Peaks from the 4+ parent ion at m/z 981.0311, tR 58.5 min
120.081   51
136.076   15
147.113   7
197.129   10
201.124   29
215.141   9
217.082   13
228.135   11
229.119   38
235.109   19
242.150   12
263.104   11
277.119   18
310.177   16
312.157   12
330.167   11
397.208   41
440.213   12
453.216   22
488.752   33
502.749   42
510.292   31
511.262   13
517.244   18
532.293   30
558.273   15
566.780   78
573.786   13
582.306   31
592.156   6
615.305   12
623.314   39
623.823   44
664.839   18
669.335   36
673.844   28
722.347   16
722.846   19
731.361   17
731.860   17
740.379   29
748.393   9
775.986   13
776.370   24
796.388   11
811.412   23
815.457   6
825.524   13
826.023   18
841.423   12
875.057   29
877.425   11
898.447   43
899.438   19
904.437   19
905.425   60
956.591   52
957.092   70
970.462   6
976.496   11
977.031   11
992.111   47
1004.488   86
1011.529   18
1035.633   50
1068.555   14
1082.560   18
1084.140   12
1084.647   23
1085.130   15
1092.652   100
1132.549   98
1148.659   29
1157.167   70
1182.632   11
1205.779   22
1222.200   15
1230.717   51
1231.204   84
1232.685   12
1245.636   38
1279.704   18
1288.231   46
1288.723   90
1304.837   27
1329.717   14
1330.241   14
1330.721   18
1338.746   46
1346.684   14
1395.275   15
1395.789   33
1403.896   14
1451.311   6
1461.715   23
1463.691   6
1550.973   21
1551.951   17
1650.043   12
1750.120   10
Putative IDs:
  VEFRPM[Oxidation]EVQLTDFENSAYVVFVVLLTRVILSYK [confident]
Elemental formula: C183H286N42O51S
Precursor mass error: +4.0 ppm
Source protein: Glutamate--cysteine ligase catalytic subunit (GCLC, P48506)
Residues: 424-456
Annotation:
120.081 → imm(F)
136.076 → imm(Y)
147.113 → y1
197.129 → internal LT-H2O
201.124 → a2
215.141 → internal LT
217.082 → internal TD
228.135 → internal VQ
229.119 → b2
235.109 → internal AY
242.150 → internal QL
263.104 → internal DF
277.119 → internal EF
310.177 → y2
312.157 → internal LTD-H2O
330.167 → internal LTD
397.208 → y3
453.216 → b7++
502.749 → b8++
510.292 → y4
532.293 → b4
558.273 → b9-NH3++
566.780 → b9++
623.314 → b10++
664.839 → b11-H2O++
673.844 → b11++
722.347 → b12-H2O++
722.846 → b12-NH3++
731.361 → b12++
731.860 → b12++ iso1
775.986 → y13++
776.370 → b6
796.388 → b13-NH3++
825.524 → y14++
826.023 → y14++ iso1
841.423 → b7-CH4SO
875.057 → y15++
877.425 → a7
905.425 → b7
956.591 → y16++
957.092 → y16++ iso1
976.496 → a8
992.111 → y17++
1004.488 → b8
1035.633 → y18++
1068.555 → b9-CH4SO
1084.140 → y19-NH3++
1084.647 → y19-NH3++ iso1
1092.652 → y19++
1132.549 → b9
1148.659 → y20-NH3++
1157.167 → y20++
1182.632 → y30+++
1205.779 → y10
1222.200 → y21-NH3++
1230.717 → y21++
1245.636 → b10
1279.704 → y22-NH3++
1288.231 → y22++
1288.723 → y22++ iso1
1304.837 → y11
1329.717 → y23-H2O++
1330.241 → y23-NH3++
1338.746 → y23++
1346.684 → b11
1395.275 → y24++
1403.896 → y12
1461.715 → b12
1550.973 → y13
1650.043 → y14

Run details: Origin (species): Homo sapiens. The proteins had been digested by trypsin. The spectra were recorded with HCD fragmentation.